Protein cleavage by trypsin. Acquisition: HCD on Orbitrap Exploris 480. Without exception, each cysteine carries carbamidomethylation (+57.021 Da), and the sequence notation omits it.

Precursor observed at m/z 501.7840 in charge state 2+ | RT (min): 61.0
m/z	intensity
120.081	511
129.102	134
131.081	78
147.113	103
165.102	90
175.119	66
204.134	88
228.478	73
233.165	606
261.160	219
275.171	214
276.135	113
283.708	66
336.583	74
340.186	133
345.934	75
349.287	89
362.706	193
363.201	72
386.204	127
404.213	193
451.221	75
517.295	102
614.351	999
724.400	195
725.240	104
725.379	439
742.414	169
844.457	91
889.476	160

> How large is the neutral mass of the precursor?
Neutral mass = 2 × (m/z − 1.00728) = 1001.553 Da.

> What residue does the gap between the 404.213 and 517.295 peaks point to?
The distance between the peaks is 113.082, which fits the residue mass of leucine or isoleucine (L/I), 113.084.

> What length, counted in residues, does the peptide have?
It has 9 residues.

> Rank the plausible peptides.
IFQPLEAGK
Est. probability: 99%

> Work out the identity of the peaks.
immonium F (120.08); y1-18 (129.10); y1 (147.11); y2 (204.13); a2 (233.17); b2 (261.16); y3 (275.17); int. FQ (276.14); int. PLE (340.19); y7-18^2 (362.71); y4-18 (386.20); y4 (404.21); y5 (517.30); y6 (614.35); y7-18 (724.40); y7-17 (725.38); y7 (742.41); y8 (889.48)

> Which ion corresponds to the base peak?
Ion y6 is the peak at m/z 614.351: the last 6 residues (PLEAGK), charge 1+.

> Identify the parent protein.
Dihydrolipoamide acetyltransferase component of pyruvate dehydrogenase complex (BV898_10983, A0A1W0WHZ7, Hypsibius exemplaris), residues 271 to 279.

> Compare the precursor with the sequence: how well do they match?
The mass error is -1.1 ppm, as the calculated m/z is 501.7846.

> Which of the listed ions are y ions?
y1, y2, y3, y4, y5, y6, y7 and y8.